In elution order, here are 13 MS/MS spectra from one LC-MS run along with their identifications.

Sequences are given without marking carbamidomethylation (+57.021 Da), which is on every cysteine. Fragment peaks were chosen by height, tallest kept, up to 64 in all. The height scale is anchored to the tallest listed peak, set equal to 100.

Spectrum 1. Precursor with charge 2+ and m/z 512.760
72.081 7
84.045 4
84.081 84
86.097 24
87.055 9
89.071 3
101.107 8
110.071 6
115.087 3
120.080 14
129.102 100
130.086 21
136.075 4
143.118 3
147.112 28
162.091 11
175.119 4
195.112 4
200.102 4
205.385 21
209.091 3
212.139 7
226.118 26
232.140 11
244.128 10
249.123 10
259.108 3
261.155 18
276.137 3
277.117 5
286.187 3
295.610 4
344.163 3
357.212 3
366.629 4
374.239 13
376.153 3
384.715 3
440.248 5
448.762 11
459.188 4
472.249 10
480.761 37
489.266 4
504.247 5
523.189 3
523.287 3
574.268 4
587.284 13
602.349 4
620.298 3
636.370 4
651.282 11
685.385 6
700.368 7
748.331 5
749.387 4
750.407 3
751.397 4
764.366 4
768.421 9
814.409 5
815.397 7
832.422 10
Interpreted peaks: 147.112 = y1, 261.155 = y2, 374.239 = y3, 489.266 = y4, 602.349 = y5, 749.387 = y6, 276.137 = b2, 651.282 = b5, 764.366 = b6, 129.102 = y1-H2O, 130.086 = y1-NH3, 244.128 = y2-NH3, 357.212 = y3-NH3, 685.385 = y6-CH4SO, 832.422 = y7-CH4SO, 212.139 = b2-CH4SO, 259.108 = b2-NH3, 587.284 = b5-CH4SO, 700.368 = b6-CH4SO, 814.409 = b7-CH4SO, 101.107 = a1, 480.761 = p-CH4SO++, 504.247 = p-NH3++, 376.153 = int. M[Oxidation]LD, 523.189 = int. M[Oxidation]M[Oxidation]LD, 84.081 = immonium K-NH3, 86.097 = immonium L/I, 87.055 = immonium N
Putative peptide: KM[Oxidation]M[Oxidation]LDLNK, high
PTMs: oxidation on M2 and oxidation on M3
Theoretical neutral mass: 1023.5093 Da

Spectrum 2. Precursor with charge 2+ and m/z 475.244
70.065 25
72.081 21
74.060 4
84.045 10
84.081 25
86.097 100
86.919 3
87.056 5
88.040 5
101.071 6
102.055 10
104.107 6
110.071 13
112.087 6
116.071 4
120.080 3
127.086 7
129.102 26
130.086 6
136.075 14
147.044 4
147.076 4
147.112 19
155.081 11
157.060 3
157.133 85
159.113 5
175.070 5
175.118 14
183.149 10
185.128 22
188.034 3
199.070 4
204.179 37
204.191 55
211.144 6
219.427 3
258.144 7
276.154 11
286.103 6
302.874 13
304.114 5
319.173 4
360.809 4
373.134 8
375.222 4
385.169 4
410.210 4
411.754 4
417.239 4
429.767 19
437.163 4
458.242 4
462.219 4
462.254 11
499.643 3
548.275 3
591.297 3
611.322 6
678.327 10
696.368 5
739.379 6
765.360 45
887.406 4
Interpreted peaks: 147.112 = y1, 276.154 = y2, 375.222 = y3, 462.254 = y4, 591.297 = y5, 678.327 = y6, 765.360 = y7, 185.128 = b2, 129.102 = y1-H2O, 130.086 = y1-NH3, 258.144 = y2-H2O, 157.133 = a2, 147.076 = int. SS-CO, 157.060 = int. SS-H2O, 175.070 = int. SS, 286.103 = int. SSE-H2O, 304.114 = int. SSE, 72.081 = immonium V, 84.045 = immonium E-H2O, 84.081 = immonium K-NH3, 86.097 = immonium L/I, 102.055 = immonium E
Putative peptide: ALSSESVEK, high
PTMs: none
Theoretical neutral mass: 948.4764 Da

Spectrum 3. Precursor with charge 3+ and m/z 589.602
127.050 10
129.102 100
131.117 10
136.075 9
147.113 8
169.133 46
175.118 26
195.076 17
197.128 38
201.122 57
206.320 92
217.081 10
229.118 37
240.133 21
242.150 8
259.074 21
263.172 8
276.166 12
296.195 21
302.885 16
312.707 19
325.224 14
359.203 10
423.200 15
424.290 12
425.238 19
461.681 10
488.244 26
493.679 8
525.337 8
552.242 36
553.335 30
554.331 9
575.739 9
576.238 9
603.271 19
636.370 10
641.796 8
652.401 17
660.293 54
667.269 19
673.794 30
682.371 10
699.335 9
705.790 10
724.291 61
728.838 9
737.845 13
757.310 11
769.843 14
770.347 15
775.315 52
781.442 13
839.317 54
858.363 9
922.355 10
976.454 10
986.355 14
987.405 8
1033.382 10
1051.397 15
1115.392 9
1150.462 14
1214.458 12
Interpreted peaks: 175.118 = y1, 276.166 = y2, 423.200 = y3, 552.242 = y4, 667.269 = y5, 724.291 = y6, 839.317 = y7, 986.355 = y8, 493.679 = y8++, 1115.392 = y9, 1214.458 = y10, 705.790 = y12++, 769.843 = y13++, 229.118 = b2, 553.335 = b5, 652.401 = b6, 781.442 = b7, 359.203 = y3-CH4SO, 488.244 = y4-CH4SO, 603.271 = y5-CH4SO, 660.293 = y6-CH4SO, 775.315 = y7-CH4SO, 922.355 = y8-CH4SO, 461.681 = y8-CH4SO++, 1051.397 = y9-CH4SO, 1150.462 = y10-CH4SO, 673.794 = y12-CH4SO++, 737.845 = y13-CH4SO++, 201.122 = a2, 525.337 = a5, 296.195 = int. PVV, 325.224 = int. KPV, 424.290 = int. KPVV, 425.238 = int. PVVE, 770.347 = y13++ isotope
Putative peptide: VEKPVVEM[Oxidation]DGDEM[Oxidation]TR, high
PTMs: oxidation on M8 and oxidation on M13
Theoretical neutral mass: 1765.7863 Da

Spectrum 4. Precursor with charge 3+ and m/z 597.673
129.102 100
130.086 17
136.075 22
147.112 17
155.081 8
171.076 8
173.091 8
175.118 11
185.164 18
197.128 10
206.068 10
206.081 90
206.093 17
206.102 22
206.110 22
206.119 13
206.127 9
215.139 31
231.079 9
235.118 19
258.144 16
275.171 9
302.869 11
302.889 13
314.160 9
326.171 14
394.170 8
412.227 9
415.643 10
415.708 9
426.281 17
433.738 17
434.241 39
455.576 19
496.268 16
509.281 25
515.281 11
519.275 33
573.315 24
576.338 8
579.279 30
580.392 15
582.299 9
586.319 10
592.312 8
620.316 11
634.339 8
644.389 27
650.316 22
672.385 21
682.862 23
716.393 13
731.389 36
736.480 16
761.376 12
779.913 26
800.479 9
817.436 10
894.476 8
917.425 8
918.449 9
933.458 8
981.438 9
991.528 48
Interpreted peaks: 147.112 = y1, 275.171 = y2, 412.227 = y3, 509.281 = y4, 894.476 = y8, 991.528 = y9, 496.268 = y9++, 426.281 = b4, 573.315 = b5, 672.385 = b6, 800.479 = b7, 129.102 = y1-H2O, 130.086 = y1-NH3, 258.144 = y2-NH3, 620.316 = y5-NH3, 736.480 = b7-CH4SO, 644.389 = a6, 576.338 = p-CH4SO+++
Putative peptide: RGLVM[Oxidation]VKPGSIQPHQK, high
PTMs: oxidation on M5
Theoretical neutral mass: 1789.9985 Da

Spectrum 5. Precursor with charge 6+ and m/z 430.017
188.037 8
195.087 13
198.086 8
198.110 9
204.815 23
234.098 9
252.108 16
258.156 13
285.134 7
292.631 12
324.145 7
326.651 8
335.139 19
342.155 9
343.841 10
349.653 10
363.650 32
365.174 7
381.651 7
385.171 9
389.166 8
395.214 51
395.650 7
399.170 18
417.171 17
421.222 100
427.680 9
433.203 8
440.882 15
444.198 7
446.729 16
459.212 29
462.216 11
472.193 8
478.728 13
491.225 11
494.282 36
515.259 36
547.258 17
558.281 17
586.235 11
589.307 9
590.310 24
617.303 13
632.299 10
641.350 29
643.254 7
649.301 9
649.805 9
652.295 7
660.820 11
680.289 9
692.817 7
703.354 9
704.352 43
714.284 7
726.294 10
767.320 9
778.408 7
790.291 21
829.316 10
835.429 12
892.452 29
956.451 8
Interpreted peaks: 459.212 = y3, 558.281 = y4, 956.451 = y8, 478.728 = y8++, 547.258 = y9++, 365.174 = y9+++, 649.301 = y11++, 433.203 = y11+++, 692.817 = y12++, 462.216 = y12+++, 491.225 = y13+++, 790.291 = b9, 395.650 = b9++, 258.156 = y2-CH4SO, 395.214 = y3-CH4SO, 494.282 = y4-CH4SO, 641.350 = y5-CH4SO, 778.408 = y6-CH4SO, 835.429 = y7-CH4SO, 892.452 = y8-CH4SO, 446.729 = y8-CH4SO++, 515.259 = y9-CH4SO++, 617.303 = y11-CH4SO++, 660.820 = y12-CH4SO++, 198.086 = b3-CH4SO, 726.294 = b9-CH4SO, 649.805 = y11++ isotope
Putative peptide: GM[Oxidation]GGHGYGGAGDASSGFHGGHFVHM[Oxidation]R, fairly high
PTMs: oxidation on M2 and oxidation on M25
Theoretical neutral mass: 2574.0666 Da

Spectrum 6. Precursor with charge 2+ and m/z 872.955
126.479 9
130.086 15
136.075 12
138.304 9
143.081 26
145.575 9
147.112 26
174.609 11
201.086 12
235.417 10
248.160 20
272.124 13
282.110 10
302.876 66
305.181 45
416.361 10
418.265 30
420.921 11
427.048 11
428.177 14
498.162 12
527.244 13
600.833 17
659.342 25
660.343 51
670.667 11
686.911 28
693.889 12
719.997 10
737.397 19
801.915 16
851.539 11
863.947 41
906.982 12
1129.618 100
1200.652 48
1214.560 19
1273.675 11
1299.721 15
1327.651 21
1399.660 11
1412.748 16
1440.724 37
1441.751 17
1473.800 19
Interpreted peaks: 147.112 = y1, 248.160 = y2, 305.181 = y3, 418.265 = y4, 1129.618 = y10, 1200.652 = y11, 600.833 = y11++, 1299.721 = y12, 693.889 = y13++, 1473.800 = y14, 737.397 = y14++, 801.915 = y15++, 143.081 = b2, 272.124 = b3, 1214.560 = b12, 1327.651 = b13, 1440.724 = b14, 130.086 = y1-NH3, 428.177 = b5-H2O, 527.244 = b6-H2O, 863.947 = p-H2O++, 201.086 = int. AE
Putative peptide: AAESSVAPSREELLGTK, high
PTMs: none
Theoretical neutral mass: 1743.9003 Da

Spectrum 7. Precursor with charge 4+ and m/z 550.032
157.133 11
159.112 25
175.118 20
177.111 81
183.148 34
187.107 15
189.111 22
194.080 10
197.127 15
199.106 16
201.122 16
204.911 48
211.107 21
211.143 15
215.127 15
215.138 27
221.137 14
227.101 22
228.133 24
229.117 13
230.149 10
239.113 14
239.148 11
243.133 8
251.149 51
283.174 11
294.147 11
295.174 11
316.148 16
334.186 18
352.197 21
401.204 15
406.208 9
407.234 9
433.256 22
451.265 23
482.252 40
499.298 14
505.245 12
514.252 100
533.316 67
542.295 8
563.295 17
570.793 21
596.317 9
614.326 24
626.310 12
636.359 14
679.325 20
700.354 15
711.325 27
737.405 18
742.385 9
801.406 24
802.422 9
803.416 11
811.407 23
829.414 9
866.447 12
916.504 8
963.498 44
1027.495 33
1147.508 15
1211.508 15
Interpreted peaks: 175.118 = y1, 563.295 = y4, 700.354 = y5, 801.406 = y6, 401.204 = y6++, 1027.495 = y8, 514.252 = y8++, 570.793 = y9++, 251.149 = b2, 352.197 = b3, 451.265 = b4, 614.326 = b5, 742.385 = b6, 829.414 = b7, 499.298 = y4-CH4SO, 636.359 = y5-CH4SO, 737.405 = y6-CH4SO, 866.447 = y7-CH4SO, 963.498 = y8-CH4SO, 482.252 = y8-CH4SO++, 505.245 = y8-H2O++, 626.310 = y10-H2O++, 334.186 = b3-H2O, 433.256 = b4-H2O, 596.317 = b5-H2O, 811.407 = b7-H2O, 406.208 = b7-H2O++, 316.148 = int. SVE
Putative peptide: LHTVYQSVELPETHQM[Oxidation]LR, high
PTMs: oxidation on M16
Theoretical neutral mass: 2196.0997 Da

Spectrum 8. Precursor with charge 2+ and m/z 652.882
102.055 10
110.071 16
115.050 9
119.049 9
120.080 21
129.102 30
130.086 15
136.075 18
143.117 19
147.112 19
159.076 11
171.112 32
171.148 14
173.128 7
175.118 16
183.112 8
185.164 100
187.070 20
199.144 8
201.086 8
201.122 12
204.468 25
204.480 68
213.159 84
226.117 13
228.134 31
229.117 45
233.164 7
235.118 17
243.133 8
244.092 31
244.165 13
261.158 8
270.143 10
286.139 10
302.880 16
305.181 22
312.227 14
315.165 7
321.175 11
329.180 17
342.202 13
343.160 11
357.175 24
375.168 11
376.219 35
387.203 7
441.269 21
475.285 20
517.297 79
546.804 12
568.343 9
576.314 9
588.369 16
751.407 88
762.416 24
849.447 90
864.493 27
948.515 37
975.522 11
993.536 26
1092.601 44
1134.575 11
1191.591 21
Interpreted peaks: 147.112 = y1, 321.175 = y3, 517.297 = y5, 751.407 = y7, 864.493 = y8, 993.536 = y9, 1092.601 = y10, 546.804 = y10++, 213.159 = b2, 312.227 = b3, 441.269 = b4, 129.102 = y1-H2O, 130.086 = y1-NH3, 975.522 = y9-H2O, 185.164 = a2, 342.202 = int. VEL, 102.055 = immonium E, 110.071 = immonium H
Putative peptide: LVVELPHPVSSK, high
PTMs: none
Theoretical neutral mass: 1303.7500 Da

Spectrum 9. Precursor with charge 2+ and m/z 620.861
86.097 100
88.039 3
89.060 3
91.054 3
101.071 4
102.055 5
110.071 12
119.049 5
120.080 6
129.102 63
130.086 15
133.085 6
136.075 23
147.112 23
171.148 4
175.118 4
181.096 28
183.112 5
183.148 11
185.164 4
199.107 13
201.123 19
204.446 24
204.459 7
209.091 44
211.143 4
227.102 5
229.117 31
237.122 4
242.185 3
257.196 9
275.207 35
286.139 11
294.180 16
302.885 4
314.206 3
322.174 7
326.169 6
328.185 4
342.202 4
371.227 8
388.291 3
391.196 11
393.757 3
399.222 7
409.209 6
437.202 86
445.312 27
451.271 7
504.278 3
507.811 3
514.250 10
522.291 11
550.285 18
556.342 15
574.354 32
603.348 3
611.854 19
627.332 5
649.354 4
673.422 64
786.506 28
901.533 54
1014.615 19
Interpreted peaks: 147.112 = y1, 275.207 = y2, 388.291 = y3, 445.312 = y4, 574.354 = y5, 673.422 = y6, 786.506 = y7, 393.757 = y7++, 901.533 = y8, 451.271 = y8++, 1014.615 = y9, 507.811 = y9++, 556.342 = y10++, 227.102 = b2, 129.102 = y1-H2O, 130.086 = y1-NH3, 257.196 = y2-H2O, 209.091 = b2-H2O, 322.174 = b3-H2O, 437.202 = b4-H2O, 550.285 = b5-H2O, 649.354 = b6-H2O, 102.055 = a1, 199.107 = a2, 611.854 = p-H2O++, 183.148 = int. PI-CO, 201.123 = int. ID-CO, 211.143 = int. PI, 229.117 = int. ID, 242.185 = int. IK, 286.139 = int. VEG, 326.169 = int. PID, 328.185 = int. DIV, 342.202 = int. IDI, 399.222 = int. IVEG, 86.097 = immonium L/I, 88.039 = immonium D
Putative peptide: EPIDIVEGIKK, high
PTMs: none
Theoretical neutral mass: 1239.7075 Da

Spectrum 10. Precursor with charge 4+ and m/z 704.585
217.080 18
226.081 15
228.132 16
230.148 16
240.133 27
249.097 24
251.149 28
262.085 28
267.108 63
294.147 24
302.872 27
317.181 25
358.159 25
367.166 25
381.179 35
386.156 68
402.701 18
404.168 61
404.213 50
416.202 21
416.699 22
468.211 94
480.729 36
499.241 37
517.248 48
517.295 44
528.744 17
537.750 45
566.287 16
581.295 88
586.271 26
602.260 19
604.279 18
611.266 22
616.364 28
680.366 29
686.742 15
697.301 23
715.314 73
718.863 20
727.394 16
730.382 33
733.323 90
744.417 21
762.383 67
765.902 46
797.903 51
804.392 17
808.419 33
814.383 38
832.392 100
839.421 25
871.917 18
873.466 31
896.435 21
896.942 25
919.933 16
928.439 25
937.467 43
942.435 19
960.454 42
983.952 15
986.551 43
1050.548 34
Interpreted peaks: 294.147 = y2, 381.179 = y3, 468.211 = y4, 581.295 = y5, 680.366 = y6, 808.419 = y7, 937.467 = y8, 1050.548 = y9, 718.863 = y12++, 762.383 = y13++, 797.903 = y14++, 928.439 = y16++, 267.108 = b2, 404.168 = b3, 517.248 = b4, 604.279 = b5, 733.323 = b6, 367.166 = b6++, 832.392 = b7, 416.699 = b7++, 960.454 = b8, 480.729 = b8++, 537.750 = b9++, 611.266 = b10++, 230.148 = y2-CH4SO, 317.181 = y3-CH4SO, 404.213 = y4-CH4SO, 517.295 = y5-CH4SO, 616.364 = y6-CH4SO, 873.466 = y8-CH4SO, 986.551 = y9-CH4SO, 730.382 = y13-CH4SO++, 765.902 = y14-CH4SO++, 896.435 = y16-CH4SO++, 919.933 = y16-NH3++, 983.952 = y17-NH3++, 249.097 = b2-H2O, 386.156 = b3-H2O, 499.241 = b4-H2O, 586.271 = b5-H2O, 715.314 = b6-H2O, 358.159 = b6-H2O++, 814.383 = b7-H2O, 942.435 = b8-H2O, 528.744 = b9-H2O++, 602.260 = b10-H2O++, 804.392 = a7, 217.080 = int. SE, 228.132 = int. VQ, 251.149 = int. HL, 262.085 = int. NM[Oxidation], 896.942 = y16-CH4SO++ isotope
Putative peptide: EHHLSEVQNM[Oxidation]ASEEKLEQVLSSM[Oxidation]K, high
PTMs: oxidation on M10 and oxidation on M23
Theoretical neutral mass: 2814.3164 Da

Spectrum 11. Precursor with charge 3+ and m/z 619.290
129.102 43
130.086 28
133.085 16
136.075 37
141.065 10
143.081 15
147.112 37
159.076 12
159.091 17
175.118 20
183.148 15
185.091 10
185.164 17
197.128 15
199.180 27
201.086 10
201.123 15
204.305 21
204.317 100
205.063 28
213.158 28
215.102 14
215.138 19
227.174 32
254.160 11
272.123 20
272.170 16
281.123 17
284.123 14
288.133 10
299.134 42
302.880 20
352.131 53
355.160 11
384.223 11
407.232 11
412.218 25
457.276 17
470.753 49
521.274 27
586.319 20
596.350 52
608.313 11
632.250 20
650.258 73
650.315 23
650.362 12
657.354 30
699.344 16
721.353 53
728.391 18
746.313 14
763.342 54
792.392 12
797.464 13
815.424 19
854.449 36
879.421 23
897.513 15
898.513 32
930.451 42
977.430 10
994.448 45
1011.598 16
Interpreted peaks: 147.112 = y1, 407.232 = y3, 521.274 = y4, 650.315 = y5, 721.353 = y6, 792.392 = y7, 879.421 = y8, 994.448 = y9, 205.063 = b2, 352.131 = b3, 650.258 = b6, 763.342 = b7, 977.430 = b9, 129.102 = y1-H2O, 130.086 = y1-NH3, 457.276 = y4-CH4SO, 586.319 = y5-CH4SO, 657.354 = y6-CH4SO, 728.391 = y7-CH4SO, 815.424 = y8-CH4SO, 930.451 = y9-CH4SO, 141.065 = b2-CH4SO, 288.133 = b3-CH4SO, 632.250 = b6-H2O, 699.344 = b7-CH4SO, 746.313 = b7-NH3, 272.123 = int. AAE, 281.123 = int. PSN-H2O, 299.134 = int. PSN, 412.218 = int. PSNI
Putative peptide: M[Oxidation]GFPSNIVDSAAENM[Oxidation]IK, high
PTMs: oxidation on M1 and oxidation on M15
Theoretical neutral mass: 1854.8492 Da

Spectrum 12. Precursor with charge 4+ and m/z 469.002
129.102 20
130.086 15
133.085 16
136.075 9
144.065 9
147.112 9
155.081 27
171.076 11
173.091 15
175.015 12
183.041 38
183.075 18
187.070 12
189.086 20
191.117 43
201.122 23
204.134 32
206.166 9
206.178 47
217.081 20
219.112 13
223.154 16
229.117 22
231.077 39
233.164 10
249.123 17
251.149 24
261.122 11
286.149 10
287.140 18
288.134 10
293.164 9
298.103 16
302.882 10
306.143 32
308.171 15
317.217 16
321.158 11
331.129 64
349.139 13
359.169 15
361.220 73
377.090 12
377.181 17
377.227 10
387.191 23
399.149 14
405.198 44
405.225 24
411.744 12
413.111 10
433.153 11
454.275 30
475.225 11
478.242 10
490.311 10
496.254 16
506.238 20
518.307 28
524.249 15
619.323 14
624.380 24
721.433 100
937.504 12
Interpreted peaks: 147.112 = y1, 204.134 = y2, 317.217 = y3, 454.275 = y4, 624.380 = y6, 721.433 = y7, 361.220 = y7++, 411.744 = y8++, 937.504 = y9, 219.112 = b2, 377.181 = b4, 524.249 = b5, 129.102 = y1-H2O, 130.086 = y1-NH3, 359.169 = b4-H2O, 506.238 = b5-H2O, 619.323 = b6-H2O, 191.117 = a2, 496.254 = a5, 288.134 = int. FTG-H2O, 306.143 = int. FTG, 308.171 = int. GIH, 405.225 = int. PGIH, 518.307 = int. PGIHI
Putative peptide: AFTGFIVEADTPGIHIGK, high
PTMs: none
Theoretical neutral mass: 1871.9781 Da

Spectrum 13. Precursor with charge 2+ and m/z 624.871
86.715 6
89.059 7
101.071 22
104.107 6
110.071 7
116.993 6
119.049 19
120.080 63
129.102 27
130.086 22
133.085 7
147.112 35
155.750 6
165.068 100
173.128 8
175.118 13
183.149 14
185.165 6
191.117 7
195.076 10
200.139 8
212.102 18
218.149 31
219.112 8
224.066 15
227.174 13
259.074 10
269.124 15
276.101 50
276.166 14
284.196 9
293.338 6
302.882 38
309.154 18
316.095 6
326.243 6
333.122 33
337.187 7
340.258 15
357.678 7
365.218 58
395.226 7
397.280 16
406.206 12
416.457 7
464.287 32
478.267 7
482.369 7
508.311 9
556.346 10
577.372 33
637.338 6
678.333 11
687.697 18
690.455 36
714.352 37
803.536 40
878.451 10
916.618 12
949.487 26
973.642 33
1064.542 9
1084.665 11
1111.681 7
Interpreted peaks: 147.112 = y1, 218.149 = y2, 365.218 = y3, 464.287 = y4, 577.372 = y5, 690.455 = y6, 803.536 = y7, 916.618 = y8, 973.642 = y9, 276.101 = b2, 333.122 = b3, 129.102 = y1-H2O, 130.086 = y1-NH3, 200.139 = y2-H2O, 1084.665 = y10-NH3, 212.102 = b2-CH4SO, 259.074 = b2-NH3, 269.124 = b3-CH4SO, 316.095 = b3-NH3, 191.117 = int. FA-CO, 219.112 = int. FA, 227.174 = int. LL, 284.196 = int. GLL, 326.243 = int. LLV, 340.258 = int. LLL, 397.280 = int. GLLL, 101.071 = immonium Q, 120.080 = immonium F
Putative peptide: M[Oxidation]QGLLLLVFAK, high
PTMs: oxidation on M1
Theoretical neutral mass: 1247.7312 Da

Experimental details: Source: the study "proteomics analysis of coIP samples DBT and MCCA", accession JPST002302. The sample originates from Mus musculus. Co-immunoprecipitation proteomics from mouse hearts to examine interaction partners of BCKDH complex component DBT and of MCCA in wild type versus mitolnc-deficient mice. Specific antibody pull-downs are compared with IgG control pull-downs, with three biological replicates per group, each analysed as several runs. The digest was prepared with trypsin. How were the spectra acquired? On Q Exactive, using HCD.